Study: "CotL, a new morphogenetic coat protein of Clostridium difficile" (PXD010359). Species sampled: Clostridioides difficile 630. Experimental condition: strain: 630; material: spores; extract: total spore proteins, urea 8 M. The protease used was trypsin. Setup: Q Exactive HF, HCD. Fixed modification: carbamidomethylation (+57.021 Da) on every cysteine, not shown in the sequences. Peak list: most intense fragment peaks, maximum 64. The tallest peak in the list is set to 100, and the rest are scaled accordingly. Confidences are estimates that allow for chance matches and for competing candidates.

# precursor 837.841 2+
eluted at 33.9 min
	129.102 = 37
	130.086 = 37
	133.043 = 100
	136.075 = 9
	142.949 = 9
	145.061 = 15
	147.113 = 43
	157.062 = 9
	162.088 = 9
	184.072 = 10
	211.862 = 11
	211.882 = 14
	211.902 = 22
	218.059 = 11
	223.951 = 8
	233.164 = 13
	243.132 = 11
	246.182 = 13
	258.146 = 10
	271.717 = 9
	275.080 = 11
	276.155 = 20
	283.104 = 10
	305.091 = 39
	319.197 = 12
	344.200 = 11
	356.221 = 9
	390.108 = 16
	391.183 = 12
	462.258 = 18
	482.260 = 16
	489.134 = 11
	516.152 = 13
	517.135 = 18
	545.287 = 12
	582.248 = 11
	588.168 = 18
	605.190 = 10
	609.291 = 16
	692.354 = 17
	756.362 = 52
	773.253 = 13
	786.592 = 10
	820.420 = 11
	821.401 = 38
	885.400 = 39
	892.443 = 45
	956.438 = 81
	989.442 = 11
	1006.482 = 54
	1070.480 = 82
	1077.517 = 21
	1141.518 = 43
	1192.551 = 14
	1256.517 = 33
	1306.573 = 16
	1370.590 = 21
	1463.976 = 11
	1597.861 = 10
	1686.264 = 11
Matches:
- SGCNDANAEFM[+15.9949]SEVK	0.99
Elemental formula: C66H103N19O28S2; Calculated monoisotopic mass: 1673.6661 Da; Matched intensity: 70%; Bond coverage: 11 of 14; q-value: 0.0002; Protein: M18 family aminopeptidase (CD630_10720, Q18AS5); Measured neutral mass: 1673.667 Da
Marked peaks: y1 (147.113) | y2 (246.182) | y4 (462.258) | y5 (609.291) | y6 (756.362) | y7 (885.400) | y8 (956.438) | y9 (1070.480) | y10 (1141.518) | y12 (1370.590) | b2 (145.061) | b3 (305.091) | b6 (605.190) | y1-H2O (129.102) | y1-NH3 (130.086) | y7-CH4SO (821.401) | y8-CH4SO (892.443) | y9-CH4SO (1006.482) | y10-CH4SO (1077.517) | y11-CH4SO (1192.551) | b5-H2O (516.152) | b5-NH3 (517.135) | b6-NH3 (588.168) | b8-NH3 (773.253) | internal GC (218.059) | internal CN (275.080) | internal CND (390.108) | imm C(cam) (133.043)